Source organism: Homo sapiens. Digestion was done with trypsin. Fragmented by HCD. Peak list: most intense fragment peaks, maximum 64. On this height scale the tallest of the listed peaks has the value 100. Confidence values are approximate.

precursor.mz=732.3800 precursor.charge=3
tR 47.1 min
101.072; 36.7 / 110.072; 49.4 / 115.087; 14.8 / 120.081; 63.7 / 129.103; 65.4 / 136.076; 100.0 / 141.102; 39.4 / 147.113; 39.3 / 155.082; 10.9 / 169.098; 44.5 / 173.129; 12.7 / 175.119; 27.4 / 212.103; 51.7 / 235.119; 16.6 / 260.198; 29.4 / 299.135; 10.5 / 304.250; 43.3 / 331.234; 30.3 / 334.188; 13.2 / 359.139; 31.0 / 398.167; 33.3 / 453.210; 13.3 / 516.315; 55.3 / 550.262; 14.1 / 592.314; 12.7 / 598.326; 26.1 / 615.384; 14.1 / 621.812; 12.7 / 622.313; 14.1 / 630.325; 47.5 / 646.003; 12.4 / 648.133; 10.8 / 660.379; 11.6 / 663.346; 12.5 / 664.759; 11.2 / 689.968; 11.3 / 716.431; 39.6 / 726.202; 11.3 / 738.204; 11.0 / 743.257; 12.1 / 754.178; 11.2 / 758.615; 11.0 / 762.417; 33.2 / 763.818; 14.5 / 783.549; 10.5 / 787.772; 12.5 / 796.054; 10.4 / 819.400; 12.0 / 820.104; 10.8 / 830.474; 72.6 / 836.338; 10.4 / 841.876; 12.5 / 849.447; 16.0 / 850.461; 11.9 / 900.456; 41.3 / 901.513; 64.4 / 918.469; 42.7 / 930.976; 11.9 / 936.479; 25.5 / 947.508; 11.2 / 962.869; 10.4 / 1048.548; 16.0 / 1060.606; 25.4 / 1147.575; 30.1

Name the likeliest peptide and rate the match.
VPHSLDLSSPNM[Oxidation]ANTVNAALK, probability 0.99

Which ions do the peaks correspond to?
y8+ 830.474 | y1-H2O+ 129.103 | y9+ 901.513 | y5+ 516.315 | Imm-H 110.072 | y12++ 630.325 | b9-H2O+ 918.469 | y7+ 716.431 | y1+ 147.113 | b7+ 762.417 | int PNM[Oxidation] 359.139 | y3+ 331.234 | b11+ 1147.575 | y2+ 260.198 | y12-CH4SO++ 598.326 | b9+ 936.479 | b8+ 849.447 | y10+ 1048.548 | y6+ 615.384 | int PHSLD 550.262 | y12-NH3++ iso1 622.313 | int HSLD 453.210 | b3+ 334.188 | y12-NH3++ 621.812 | int PHSLDL 663.346 | int SPN 299.135

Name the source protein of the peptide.
E3 ubiquitin-protein ligase HUWE1 (HUWE1, Q7Z6Z7), residues 2228 to 2248.

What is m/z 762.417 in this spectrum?
Ion: b7+. m/z: 762.417. Corresponds to the first 7 residues (VPHSLDL), charge 1+.